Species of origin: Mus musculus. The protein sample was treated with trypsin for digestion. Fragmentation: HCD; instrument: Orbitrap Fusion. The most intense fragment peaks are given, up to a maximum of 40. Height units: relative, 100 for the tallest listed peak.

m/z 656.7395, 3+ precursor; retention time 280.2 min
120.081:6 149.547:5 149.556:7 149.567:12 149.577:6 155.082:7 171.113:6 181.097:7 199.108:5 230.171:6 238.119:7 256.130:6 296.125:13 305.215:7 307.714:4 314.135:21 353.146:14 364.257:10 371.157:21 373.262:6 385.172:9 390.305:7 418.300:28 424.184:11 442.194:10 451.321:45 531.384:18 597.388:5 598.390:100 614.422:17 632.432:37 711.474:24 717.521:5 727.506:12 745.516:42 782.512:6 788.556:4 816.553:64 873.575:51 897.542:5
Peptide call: (tmtpro)-IITLAGPTN(deam)AIFK(tmtpro)
Confidence: very high, 98%
Modified residues: a TMTpro tag on the N-terminus, deamidation on N9 and a TMTpro tag on K13; Chemical formula: C80[13C]14H156N16[15N]4O24; Monoisotopic mass: 1967.1952 Da; Precursor error: +0.7 ppm; Matched intensity: 86%; Bond coverage: 11 of 12; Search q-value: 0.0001
Annotated peaks: 598.390 = y2, 816.553 = b5, 873.575 = b6, 451.321 = y1, 745.516 = b4, 632.432 = b3, 418.300 = b1, 711.474 = y3, 371.157 = internal-GPTN(deam), 314.135 = internal-PTN(deam), 531.384 = b2, 614.422 = b3-H2O, 296.125 = internal-PTN(deam)-H2O, 727.506 = b4-H2O, 385.172 = internal-PTN(deam)A, 238.119 = internal-GPT-H2O, 155.082 = internal-GP, 305.215 = tag ion, 181.097 = internal-PT-H2O, 390.305 = a1, 171.113 = internal-PT-CO, 120.081 = imm. F, 256.130 = internal-GPT, 782.512 = y4, 897.542 = y5, 717.521 = a4, 199.108 = internal-PT, 788.556 = a5